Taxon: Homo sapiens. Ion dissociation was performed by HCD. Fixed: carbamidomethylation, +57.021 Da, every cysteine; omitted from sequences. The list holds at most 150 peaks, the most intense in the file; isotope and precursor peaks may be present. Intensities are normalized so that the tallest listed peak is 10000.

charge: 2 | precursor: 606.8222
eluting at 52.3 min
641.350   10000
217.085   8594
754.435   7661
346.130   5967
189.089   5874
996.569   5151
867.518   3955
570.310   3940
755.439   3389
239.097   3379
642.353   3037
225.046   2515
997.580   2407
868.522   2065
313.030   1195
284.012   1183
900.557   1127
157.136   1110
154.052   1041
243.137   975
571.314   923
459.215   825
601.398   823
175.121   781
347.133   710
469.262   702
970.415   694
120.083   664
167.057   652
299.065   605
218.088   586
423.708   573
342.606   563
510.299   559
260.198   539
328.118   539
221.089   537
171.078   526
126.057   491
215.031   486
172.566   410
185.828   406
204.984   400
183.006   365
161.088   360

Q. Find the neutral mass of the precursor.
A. 1211.630 Da, calculated as (m/z − 1.00728) × 2.

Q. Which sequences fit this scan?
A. SEELLATFFR (99%)

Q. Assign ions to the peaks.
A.
* 120.083 = immonium F
* 175.121 = y(1)
* 189.089 = a(2)
* 217.085 = b(2)
* 218.088 = b(2) isotope
* 243.137 = int. EL
* 328.118 = b(3)-H2O
* 346.130 = b(3)
* 347.133 = b(3) isotope
* 459.215 = b(4)
* 469.262 = y(3)
* 570.310 = y(4)
* 571.314 = y(4) isotope
* 641.350 = y(5)
* 642.353 = y(5) isotope
* 754.435 = y(6)
* 755.439 = y(6) isotope
* 867.518 = y(7)
* 868.522 = y(7) isotope
* 996.569 = y(8)
* 997.580 = y(8) isotope

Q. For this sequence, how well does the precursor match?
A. Since the calculated m/z is 606.8166, the error works out to +9.2 ppm.

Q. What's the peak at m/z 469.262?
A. At m/z 469.262 the ion is y(3), which denotes the last 3 residues (FFR), charge 1+.

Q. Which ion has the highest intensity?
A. m/z 641.350 is due to y(5), that is, the last 5 residues (ATFFR), charge 1+.

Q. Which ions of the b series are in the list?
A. b2, b3 and b4.